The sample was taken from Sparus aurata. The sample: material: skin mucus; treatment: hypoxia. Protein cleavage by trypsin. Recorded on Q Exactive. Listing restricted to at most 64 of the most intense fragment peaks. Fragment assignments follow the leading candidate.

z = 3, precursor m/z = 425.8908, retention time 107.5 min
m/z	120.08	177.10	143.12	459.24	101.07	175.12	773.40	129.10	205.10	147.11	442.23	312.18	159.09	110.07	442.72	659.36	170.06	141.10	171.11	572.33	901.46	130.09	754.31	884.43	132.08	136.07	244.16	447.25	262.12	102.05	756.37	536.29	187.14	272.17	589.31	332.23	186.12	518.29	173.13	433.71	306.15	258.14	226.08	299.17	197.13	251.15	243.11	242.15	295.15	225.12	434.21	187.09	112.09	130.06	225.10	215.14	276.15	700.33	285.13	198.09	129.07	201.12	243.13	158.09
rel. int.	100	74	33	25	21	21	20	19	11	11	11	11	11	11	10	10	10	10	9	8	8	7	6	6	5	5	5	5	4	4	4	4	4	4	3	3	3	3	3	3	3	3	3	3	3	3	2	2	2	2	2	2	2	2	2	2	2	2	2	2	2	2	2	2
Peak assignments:
120.08	imm. F
177.10	a2
143.12	int. GL-CO
459.24	y3
101.07	imm. Q
175.12	y1
773.40	y6
205.10	b2
442.23	y7-H2O²⁺
312.18	y2
110.07	imm. H
442.72	y7-NH3²⁺
659.36	y5
171.11	int. GL
572.33	y4
901.46	y7
884.43	y7-NH3
262.12	b3
756.37	y6-NH3
536.29	y9²⁺
173.13	int. SI-CO
299.17	int. GLQ
243.11	int. QN
242.15	int. LQ
295.15	y2-NH3
187.09	b2-H2O
112.09	imm. R-NH3
285.13	int. FH
201.12	int. SI
158.09	y1-NH3
Putative peptide: GFGLQNSIFHR
Certainty: 99%
Other contenders: none
Modifications: none | Precursor mass error: -1.1 ppm | Intensity explained: 73% | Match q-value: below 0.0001 | Protein match: E3 SUMO-protein ligase RanBP2 (RANBP2, A0A671X3V7) | Residues: 2973-2983 | Species: Sparus aurata | Neutral mass: 1274.651 Da